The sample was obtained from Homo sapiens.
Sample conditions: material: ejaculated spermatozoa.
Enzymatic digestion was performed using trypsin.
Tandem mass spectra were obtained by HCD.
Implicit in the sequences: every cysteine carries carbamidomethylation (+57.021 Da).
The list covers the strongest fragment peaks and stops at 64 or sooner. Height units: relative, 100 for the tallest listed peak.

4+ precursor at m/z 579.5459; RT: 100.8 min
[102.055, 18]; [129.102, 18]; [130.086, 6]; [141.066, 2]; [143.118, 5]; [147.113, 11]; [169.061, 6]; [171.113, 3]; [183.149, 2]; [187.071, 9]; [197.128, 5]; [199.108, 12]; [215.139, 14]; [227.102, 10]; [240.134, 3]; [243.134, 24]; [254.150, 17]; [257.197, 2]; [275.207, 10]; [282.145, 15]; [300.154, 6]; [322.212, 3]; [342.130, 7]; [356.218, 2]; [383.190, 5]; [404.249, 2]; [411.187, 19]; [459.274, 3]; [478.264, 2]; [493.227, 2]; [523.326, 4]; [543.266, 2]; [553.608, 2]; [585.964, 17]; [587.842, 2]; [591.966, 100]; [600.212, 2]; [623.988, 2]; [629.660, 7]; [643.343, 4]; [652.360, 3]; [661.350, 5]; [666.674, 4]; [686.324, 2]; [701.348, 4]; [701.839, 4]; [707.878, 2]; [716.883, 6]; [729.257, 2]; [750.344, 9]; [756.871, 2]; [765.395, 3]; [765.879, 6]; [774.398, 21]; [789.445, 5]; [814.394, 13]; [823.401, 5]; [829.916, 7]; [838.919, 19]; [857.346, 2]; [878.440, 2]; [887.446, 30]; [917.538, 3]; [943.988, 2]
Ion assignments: [(147.113, "y1"), (275.207, "y2"), (404.249, "y3"), (661.350, "y5"), (789.445, "y6"), (917.538, "y7"), (459.274, "y7^2"), (523.326, "y8^2"), (587.842, "y9^2"), (652.360, "y10^2"), (716.883, "y11^2"), (478.264, "y11^3"), (774.398, "y12^2"), (838.919, "y13^2"), (887.446, "y14^2"), (591.966, "y14^3"), (943.988, "y15^2"), (629.660, "y15^3"), (187.071, "b2"), (300.154, "b3"), (129.102, "y1-H2O"), (130.086, "y1-NH3"), (257.197, "y2-H2O"), (643.343, "y5-H2O"), (707.878, "y11-H2O^2"), (765.395, "y12-H2O^2"), (765.879, "y12-NH3^2"), (829.916, "y13-H2O^2"), (878.440, "y14-H2O^2"), (169.061, "b2-H2O"), (282.145, "b3-H2O"), (411.187, "b4-H2O"), (102.055, "a1"), (143.118, "internal-GL-CO"), (171.113, "internal-GL"), (199.108, "internal-PE-CO"), (215.139, "internal-LE-CO"), (227.102, "internal-PE"), (243.134, "internal-LE"), (342.130, "internal-PED"), (356.218, "internal-LEL"), (600.212, "internal-PEDEE"), (729.257, "internal-PEDEEE")]
Top hit: EGLELPEDEEEKKKQEEKK (firm)
PTMs: none | Chemical formula: C98H163N25O39 | Bonds covered: 16 of 18 | Neutral mass: 2314.154 Da